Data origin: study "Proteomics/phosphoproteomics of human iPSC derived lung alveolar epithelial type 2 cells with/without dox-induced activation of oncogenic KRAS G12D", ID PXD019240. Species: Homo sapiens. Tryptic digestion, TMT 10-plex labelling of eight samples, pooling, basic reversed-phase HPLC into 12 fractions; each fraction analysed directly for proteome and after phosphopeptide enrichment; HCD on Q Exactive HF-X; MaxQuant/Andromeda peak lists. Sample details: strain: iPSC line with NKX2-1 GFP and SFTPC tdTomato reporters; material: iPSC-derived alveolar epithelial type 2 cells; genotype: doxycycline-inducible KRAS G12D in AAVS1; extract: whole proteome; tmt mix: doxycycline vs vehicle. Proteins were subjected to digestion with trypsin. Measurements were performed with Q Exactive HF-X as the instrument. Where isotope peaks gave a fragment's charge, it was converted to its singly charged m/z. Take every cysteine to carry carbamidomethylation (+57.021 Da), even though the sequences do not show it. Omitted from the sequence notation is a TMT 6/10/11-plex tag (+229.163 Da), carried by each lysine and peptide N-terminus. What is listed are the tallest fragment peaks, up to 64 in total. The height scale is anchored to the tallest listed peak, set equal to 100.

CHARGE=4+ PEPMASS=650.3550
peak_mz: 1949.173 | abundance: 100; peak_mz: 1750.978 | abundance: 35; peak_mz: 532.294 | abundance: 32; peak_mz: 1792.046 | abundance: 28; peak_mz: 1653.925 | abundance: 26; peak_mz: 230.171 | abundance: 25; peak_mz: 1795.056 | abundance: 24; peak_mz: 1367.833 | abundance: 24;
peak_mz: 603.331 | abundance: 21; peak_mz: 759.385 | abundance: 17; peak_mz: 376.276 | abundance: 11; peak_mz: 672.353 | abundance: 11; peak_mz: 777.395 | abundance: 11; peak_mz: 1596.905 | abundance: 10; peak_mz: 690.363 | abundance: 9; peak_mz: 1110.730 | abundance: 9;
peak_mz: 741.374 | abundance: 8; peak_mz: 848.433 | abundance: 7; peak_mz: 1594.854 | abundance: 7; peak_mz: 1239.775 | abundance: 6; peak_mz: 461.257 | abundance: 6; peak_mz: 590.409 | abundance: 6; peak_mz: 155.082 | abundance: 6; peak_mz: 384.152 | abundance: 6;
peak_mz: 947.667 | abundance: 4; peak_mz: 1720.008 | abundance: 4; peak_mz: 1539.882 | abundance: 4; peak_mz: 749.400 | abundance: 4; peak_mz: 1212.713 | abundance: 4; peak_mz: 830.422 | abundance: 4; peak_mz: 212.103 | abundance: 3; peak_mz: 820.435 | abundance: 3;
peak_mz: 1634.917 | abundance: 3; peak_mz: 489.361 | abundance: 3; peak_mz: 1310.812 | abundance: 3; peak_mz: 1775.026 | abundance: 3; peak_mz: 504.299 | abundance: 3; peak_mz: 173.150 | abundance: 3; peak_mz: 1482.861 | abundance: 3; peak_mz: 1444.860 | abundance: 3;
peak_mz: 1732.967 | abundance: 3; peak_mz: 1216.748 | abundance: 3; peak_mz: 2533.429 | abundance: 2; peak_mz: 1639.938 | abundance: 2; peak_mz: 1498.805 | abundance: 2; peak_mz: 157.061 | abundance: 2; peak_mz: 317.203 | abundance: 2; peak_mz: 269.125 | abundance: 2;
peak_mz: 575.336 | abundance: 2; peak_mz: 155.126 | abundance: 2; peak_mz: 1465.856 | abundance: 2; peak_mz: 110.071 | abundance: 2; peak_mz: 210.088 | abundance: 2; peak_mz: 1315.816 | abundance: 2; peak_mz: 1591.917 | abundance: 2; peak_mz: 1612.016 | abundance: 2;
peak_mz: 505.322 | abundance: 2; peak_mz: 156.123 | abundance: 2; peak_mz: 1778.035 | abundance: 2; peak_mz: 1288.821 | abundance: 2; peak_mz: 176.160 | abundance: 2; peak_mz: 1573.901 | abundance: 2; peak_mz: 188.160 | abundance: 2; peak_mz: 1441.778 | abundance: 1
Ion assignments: 376.28 y1 +K; 489.36 y2 +L; 590.41 y3 +T; 947.67 y4 +K; 1110.73 y5 +Y; 1239.78 y6 +E; 1310.81 y7 +A; 1367.83 y8 +G; 1482.86 y9 +D; 1539.88 y10 +G; 1596.91 y11 +G; 1653.93 y12 +G; 1750.98 y13 +P; 317.20 b1 +S; 461.26 b3 +SG; 532.29 b4 +A; 603.33 b5 +A; 690.36 b6 +S; 777.40 b7 +S; 848.43 b8 +A; 1732.97 y13-H2O; 672.35 b6-H2O; 759.39 b7-H2O; 830.42 b8-H2O; 504.30 a4; 575.34 a5; 749.40 a7; 820.44 a8; 155.08 internal-PG; 212.10 internal-PGG; 269.13 internal-PGGG; 384.15 internal-PGGGD; 230.17 cleaved tag
Putative peptide: SSGAASSAPGGGDGAEYKTLK, 99%
PTMs: only the fixed ones | Molecular formula: C103[13C]12H187N26[15N]3O38 | Precursor error: +0.1 ppm | From protein: RNA-binding protein 15 (RBM15, Q96T37) | Location: 153-173 | Species: Homo sapiens | Neutral mass: 2597.391 Da | Stretches of unproven order: S2-G3